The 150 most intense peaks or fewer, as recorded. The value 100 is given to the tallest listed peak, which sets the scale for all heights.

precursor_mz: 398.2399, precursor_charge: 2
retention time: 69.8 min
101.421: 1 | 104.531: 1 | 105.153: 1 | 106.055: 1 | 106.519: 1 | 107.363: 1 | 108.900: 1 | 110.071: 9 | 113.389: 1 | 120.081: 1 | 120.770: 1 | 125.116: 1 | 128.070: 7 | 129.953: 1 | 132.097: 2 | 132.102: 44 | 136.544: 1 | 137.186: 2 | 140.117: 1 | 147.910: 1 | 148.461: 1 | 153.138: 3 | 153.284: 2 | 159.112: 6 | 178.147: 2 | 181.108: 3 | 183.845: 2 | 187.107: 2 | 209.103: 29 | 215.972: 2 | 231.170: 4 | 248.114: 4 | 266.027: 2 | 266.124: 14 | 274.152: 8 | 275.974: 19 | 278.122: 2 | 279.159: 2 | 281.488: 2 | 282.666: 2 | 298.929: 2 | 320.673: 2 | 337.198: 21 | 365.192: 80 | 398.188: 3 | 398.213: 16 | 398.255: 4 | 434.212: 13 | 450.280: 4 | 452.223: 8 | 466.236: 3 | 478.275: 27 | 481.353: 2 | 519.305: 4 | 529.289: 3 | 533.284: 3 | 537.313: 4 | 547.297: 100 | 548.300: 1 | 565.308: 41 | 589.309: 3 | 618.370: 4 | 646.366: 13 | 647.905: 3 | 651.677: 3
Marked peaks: H immonium = 110.071, y1 = 132.102, internal SV-CO = 159.112, a2 = 181.108, internal SV = 187.107, b2 = 209.103, y2 = 231.170, b3-H2O = 248.114, b3 = 266.124, b6-H2O 2+ = 274.152, a4 = 337.198, b4 = 365.192, a5 = 450.280, b5 = 478.275, a6 = 537.313, b6-H2O = 547.297, b6-H2O M+1 = 548.300, b6 = 565.308, b7-H2O = 646.366
First choice: HAGVISVL (very strong, 99%)
Chemical formula: C36H62N10O10 | Matched intensity: 74% | Taxon: Homo sapiens | Neutral mass: 794.465 Da

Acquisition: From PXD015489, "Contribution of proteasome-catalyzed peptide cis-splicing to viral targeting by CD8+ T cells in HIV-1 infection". The sample was sourced from Homo sapiens. Sample conditions: strain: CD4.221 HLA-C*03:03 transfectant; material: B cell line cells; treatment: HIV-1 NL4-3 infection; extract: HLA class I-bound peptides (W6/32 immunoprecipitation). Measurement was carried out with no protease digestion. These spectra were measured on Orbitrap Fusion Lumos.